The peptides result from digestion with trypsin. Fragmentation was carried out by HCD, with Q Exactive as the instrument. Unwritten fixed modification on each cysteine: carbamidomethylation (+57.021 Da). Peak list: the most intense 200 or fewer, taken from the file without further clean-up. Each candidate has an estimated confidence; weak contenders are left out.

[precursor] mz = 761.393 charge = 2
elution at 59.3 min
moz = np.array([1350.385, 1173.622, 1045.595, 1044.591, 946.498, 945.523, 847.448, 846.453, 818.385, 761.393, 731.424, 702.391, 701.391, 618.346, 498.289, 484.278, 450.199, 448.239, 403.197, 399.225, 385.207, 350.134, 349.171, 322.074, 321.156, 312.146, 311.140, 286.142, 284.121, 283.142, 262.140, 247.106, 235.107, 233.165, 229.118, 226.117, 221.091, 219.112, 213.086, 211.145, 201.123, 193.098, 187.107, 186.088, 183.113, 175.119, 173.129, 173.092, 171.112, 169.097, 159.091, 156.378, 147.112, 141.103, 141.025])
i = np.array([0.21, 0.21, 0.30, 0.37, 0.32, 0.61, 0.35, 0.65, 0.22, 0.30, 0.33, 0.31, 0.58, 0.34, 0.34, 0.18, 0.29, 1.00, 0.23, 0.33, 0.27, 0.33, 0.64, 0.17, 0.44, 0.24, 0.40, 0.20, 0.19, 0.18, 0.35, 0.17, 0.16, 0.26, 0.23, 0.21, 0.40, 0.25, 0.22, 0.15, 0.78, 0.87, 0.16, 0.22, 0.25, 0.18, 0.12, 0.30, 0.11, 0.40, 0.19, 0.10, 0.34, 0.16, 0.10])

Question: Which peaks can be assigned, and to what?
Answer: 147.112 -> y1+; 262.140 -> y2+; 349.171 -> y3+; 448.239 -> y4+; 618.346 -> y6+; 731.424 -> y7+; 846.453 -> y8+; 945.523 -> y9+; 1044.591 -> y10+; 186.088 -> b3+; 1173.622 -> b12+; 761.393 -> precursor++; 286.142 -> internal DLG; 350.134 -> internal GYE; 385.207 -> internal VDLG; 399.225 -> internal DLGI; 1045.595 -> y10+ iso1

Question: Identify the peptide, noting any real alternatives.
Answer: GAGYEVVDLGIVSDK
Confidence in the match: 99%